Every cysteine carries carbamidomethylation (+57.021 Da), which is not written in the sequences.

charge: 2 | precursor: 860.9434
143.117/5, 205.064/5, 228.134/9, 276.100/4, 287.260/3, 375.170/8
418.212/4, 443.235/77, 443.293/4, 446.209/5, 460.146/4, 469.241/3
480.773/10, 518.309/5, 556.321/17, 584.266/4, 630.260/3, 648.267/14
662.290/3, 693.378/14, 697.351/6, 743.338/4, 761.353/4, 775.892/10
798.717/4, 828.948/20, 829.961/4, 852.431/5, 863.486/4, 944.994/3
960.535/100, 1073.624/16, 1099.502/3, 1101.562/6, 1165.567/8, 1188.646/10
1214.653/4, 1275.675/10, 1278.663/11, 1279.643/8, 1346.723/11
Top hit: AVGM[Oxidation]ASDIPGLHLPGGGR (99%)
Chemical formula: C73H121N23O23S | Calculated mass: 1719.8726 Da | Mass error: -0.2 ppm | Matched intensity: 92% | Bond coverage: 11 of 17 | Protein match: Golgi-specific brefeldin A-resistance guanine nucleotide exchange factor 1 (GBF1, Q92538) | Protein positions: 635-652 | Protein's organism: Homo sapiens | Neutral mass: 1719.872 Da | Order not shown by the fragments: A1-V2, G10-L11, P14-R18
Matched peaks:
960.54	y10
443.24	y5
828.95	precursor-CH4SO++
556.32	y6
1073.62	y11
648.27	b7
693.38	y7
1278.66	b13
1346.72	y14
1275.68	y13
775.89	y16++
480.77	y10++
1188.65	y12
228.13	b3
375.17	b4
1165.57	b12
697.35	b8-CH4SO
1101.56	b12-CH4SO
205.06	internal GM[Oxidation]
143.12	a2
518.31	internal PGLHL
852.43	precursor-NH3++
446.21	b5
761.35	b8
584.27	b7-CH4SO
863.49	y9
418.21	a5
1214.65	b13-CH4SO
743.34	b8-H2O
276.10	internal GM[Oxidation]A
630.26	b7-H2O
469.24	b6-CH4SO

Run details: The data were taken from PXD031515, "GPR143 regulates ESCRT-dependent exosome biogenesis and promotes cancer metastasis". The sample comes from Homo sapiens. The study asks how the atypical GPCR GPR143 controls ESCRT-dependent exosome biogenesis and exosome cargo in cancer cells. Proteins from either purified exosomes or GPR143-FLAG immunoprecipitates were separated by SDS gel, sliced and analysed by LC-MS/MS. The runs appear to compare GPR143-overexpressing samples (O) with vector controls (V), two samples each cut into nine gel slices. Instrument of acquisition: Q Exactive.